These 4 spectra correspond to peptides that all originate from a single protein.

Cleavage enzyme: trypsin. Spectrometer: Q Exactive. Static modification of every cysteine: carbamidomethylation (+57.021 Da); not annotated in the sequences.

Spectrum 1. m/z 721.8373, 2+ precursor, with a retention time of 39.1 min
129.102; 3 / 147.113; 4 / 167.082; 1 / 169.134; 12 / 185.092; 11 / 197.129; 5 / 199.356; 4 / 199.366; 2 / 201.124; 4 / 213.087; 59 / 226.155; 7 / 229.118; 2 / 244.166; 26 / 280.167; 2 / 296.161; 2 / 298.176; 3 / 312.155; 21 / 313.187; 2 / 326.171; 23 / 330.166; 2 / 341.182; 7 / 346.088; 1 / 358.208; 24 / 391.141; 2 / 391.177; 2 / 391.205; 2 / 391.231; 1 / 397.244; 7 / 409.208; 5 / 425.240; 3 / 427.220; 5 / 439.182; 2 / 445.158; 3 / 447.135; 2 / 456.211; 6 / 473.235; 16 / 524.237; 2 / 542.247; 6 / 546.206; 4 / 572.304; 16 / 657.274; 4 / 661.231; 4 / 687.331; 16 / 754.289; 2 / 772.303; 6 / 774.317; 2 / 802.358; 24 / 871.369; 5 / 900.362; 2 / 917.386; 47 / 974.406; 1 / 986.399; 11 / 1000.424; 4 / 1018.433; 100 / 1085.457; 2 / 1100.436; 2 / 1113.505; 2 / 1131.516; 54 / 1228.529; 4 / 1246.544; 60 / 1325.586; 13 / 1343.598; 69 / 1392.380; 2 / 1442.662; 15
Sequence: VPDLTDDDVDNPK, probability 0.99
Explained peaks:
129.102  y1-H2O
147.113  y1
169.134  a2
185.092  int PD-CO
197.129  b2
201.124  int DL-CO
213.087  int PD
226.155  y2-H2O
229.118  int DL
244.166  y2
312.155  b3
326.171  int PDL
330.166  int DLT
341.182  y3-NH3
346.088  int DDD
358.208  y3
397.244  a4
425.240  b4
427.220  int PDLT
445.158  int DDDV
447.135  int TDDD
456.211  y4-NH3
473.235  y4
542.247  int PDLTD
572.304  y5
657.274  int PDLTDD
687.331  y6
802.358  y7
871.369  b8
900.362  y8-NH3
917.386  y8
1000.424  y9-H2O
1018.433  y9
1085.457  b10
1113.505  y10-H2O
1131.516  y10
1228.529  y11-H2O
1246.544  y11
1325.586  y12-H2O
1343.598  y12
1442.662  parent

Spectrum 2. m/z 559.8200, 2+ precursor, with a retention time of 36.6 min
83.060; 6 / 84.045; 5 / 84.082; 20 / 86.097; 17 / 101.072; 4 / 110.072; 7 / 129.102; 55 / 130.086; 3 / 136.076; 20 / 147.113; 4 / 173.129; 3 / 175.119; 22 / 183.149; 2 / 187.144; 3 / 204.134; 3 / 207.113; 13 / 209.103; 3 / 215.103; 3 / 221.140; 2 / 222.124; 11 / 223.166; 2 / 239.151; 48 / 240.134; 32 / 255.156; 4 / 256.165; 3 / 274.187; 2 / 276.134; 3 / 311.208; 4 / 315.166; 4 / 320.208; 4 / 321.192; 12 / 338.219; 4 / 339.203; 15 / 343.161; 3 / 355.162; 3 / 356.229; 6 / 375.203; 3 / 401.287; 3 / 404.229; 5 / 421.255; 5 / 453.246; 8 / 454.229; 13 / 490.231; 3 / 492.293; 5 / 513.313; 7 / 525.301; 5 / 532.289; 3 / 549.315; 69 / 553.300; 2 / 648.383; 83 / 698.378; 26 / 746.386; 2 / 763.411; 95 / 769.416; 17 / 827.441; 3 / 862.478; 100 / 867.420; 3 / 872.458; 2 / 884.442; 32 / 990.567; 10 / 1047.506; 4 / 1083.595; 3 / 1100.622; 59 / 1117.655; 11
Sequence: QKVDVGAFVR, probability 0.99
Explained peaks:
84.045  Q-NH3 immonium
84.082  K-NH3 immonium
101.072  a1
175.119  y1
215.103  int VD
239.151  b2-H2O
240.134  b2-NH3
274.187  y2
276.134  int GAF
338.219  b3-H2O
339.203  b3-NH3
343.161  int DVGA
356.229  b3
375.203  int VGAF
404.229  y3-NH3
421.255  y3
453.246  b4-H2O
454.229  b4-NH3
492.293  y4
532.289  y5-NH3
549.315  y5
553.300  b5-NH3
648.383  y6
698.378  b7
746.386  y7-NH3
763.411  y7
827.441  b8-H2O
862.478  y8
990.567  y9

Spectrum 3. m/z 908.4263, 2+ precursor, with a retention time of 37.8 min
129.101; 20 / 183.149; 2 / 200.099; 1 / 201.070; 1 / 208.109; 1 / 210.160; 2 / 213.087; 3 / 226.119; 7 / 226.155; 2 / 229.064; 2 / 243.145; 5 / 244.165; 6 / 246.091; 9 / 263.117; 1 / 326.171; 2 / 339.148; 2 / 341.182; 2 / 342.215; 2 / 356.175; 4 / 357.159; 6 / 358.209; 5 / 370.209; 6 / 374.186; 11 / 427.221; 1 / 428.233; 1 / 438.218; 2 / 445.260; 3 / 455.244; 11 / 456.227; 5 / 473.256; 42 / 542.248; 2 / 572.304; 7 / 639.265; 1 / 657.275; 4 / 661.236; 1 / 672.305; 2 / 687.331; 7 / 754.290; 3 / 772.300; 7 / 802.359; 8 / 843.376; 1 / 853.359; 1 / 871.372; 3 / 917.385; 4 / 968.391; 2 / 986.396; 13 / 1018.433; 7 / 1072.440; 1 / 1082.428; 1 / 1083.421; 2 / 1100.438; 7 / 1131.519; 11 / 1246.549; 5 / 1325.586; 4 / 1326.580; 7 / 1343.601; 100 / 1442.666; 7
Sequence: MNKVPDLTDDDVDNPK, probability 0.99
Explained peaks:
129.101  y1-H2O
213.087  int PD
226.155  y2-H2O
229.064  b2-NH3
243.145  int NK
244.165  y2
246.091  b2
326.171  int PDL
341.182  y3-NH3
342.215  int NKV
356.175  b3-H2O
357.159  b3-NH3
358.209  y3
374.186  b3
427.221  int PDLT
445.260  a4
455.244  b4-H2O
456.227  b4-NH3
473.256  b4
542.248  int PDLTD
572.304  y5
657.275  int PDLTDD
672.305  b12 2+
687.331  y6
802.359  y7
917.385  y8
1018.433  y9
1131.519  y10
1246.549  y11
1326.580  b12-NH3
1442.666  y13

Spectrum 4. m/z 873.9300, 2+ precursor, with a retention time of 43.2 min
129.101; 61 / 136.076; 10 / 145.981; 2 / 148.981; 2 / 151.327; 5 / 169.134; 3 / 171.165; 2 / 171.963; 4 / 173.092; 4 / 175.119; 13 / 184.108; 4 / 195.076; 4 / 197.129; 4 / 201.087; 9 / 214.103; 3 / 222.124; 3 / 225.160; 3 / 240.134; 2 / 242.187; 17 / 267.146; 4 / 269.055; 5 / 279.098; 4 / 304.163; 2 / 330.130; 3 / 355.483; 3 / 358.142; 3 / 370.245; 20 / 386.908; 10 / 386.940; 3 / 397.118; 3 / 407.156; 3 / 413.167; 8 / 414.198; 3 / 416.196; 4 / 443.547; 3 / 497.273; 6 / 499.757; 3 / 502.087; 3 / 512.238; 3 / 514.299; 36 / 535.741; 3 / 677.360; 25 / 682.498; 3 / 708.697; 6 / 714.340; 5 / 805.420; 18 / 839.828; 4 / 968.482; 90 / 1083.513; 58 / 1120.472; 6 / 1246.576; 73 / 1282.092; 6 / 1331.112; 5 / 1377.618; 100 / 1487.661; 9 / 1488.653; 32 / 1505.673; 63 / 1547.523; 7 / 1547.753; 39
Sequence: LKQMYDYQYPIER, probability 0.99
Explained peaks:
136.076  Y immonium
175.119  y1
225.160  b2-NH3
242.187  b2
279.098  int YD
304.163  y2
370.245  b3
407.156  int DYQ
497.273  y4-NH3
514.299  y4
677.360  y5
805.420  y6
968.482  y7
1083.513  y8
1246.576  y9
1377.618  y10
1487.661  y11-H2O
1488.653  y11-NH3
1505.673  y11

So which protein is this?
Cytoplasmic filament protein A (cfpA, Q9RR47, Treponema phagedenis).

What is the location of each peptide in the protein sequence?
QKVDVGAFVR (172-181), MNKVPDLTDDDVDNPK (273-288), VPDLTDDDVDNPK (276-288), LKQMYDYQYPIER (508-520).

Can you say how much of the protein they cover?
Coverage: 39 of 679 residues, 6%.